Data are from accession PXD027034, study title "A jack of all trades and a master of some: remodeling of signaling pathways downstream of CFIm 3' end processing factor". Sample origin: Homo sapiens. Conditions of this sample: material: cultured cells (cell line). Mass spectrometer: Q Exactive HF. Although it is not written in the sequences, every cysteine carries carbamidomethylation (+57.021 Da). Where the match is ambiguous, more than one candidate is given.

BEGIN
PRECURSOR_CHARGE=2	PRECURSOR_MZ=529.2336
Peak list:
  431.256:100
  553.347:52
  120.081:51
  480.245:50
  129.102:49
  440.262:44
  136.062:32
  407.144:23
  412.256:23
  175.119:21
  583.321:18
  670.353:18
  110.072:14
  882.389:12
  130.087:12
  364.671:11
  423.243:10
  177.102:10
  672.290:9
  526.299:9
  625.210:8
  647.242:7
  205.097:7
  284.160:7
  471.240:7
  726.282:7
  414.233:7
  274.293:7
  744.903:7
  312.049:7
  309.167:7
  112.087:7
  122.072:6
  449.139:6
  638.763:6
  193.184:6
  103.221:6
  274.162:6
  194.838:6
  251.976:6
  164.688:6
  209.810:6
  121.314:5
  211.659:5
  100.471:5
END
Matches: unidentified
Neutral mass: 1056.453 Da